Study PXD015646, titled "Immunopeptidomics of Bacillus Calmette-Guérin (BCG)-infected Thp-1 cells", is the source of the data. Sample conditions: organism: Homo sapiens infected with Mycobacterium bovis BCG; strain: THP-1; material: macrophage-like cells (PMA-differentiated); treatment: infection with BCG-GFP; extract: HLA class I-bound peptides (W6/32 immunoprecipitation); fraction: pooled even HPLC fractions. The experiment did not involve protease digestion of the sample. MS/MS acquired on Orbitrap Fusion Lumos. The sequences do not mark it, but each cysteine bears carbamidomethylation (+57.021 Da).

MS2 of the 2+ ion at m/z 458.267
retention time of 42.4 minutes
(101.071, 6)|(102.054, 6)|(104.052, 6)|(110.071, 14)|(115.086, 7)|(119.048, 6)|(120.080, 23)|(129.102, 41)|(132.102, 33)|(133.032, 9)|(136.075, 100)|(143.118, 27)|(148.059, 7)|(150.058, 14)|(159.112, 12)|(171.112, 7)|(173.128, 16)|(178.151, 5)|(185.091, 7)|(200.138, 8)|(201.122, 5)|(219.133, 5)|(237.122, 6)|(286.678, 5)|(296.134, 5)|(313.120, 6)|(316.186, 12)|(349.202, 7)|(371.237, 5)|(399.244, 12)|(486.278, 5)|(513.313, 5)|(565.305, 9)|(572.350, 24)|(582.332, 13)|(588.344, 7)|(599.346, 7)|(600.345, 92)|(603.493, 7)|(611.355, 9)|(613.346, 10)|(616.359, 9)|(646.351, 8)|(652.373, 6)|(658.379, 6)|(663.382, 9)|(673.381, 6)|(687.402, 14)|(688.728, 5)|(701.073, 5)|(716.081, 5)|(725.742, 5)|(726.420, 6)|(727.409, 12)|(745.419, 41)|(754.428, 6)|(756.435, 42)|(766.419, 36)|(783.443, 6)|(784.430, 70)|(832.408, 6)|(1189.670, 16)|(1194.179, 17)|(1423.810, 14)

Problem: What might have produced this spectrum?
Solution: GLVRSSPSL
Confidence: confident, 99%

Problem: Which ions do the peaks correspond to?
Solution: {"b6": 600.345, "b8": 784.430, "a8": 756.435, "y7": 745.419, "b8-H2O": 766.419, "y1": 132.102, "a2": 143.118, "a6": 572.350, "b6-H2O": 582.332, "y3": 316.186, "y7-H2O": 727.409, "y6": 646.351, "b2": 171.112, "b7^2": 349.202, "y2-H2O": 201.122, "y2": 219.133, "b5": 513.313}

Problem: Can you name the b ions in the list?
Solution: b2, b5, b6, b7 and b8.

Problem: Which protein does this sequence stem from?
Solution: Protein SYS1 homolog (SYS1, Q8N2H4, Homo sapiens), residues 39 to 47.

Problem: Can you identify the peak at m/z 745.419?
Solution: The peak at m/z 745.419 is assigned to y7, which represents the last 7 residues (VRSSPSL), charge 1+.

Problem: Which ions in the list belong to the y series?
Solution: y1, y2, y3, y6 and y7.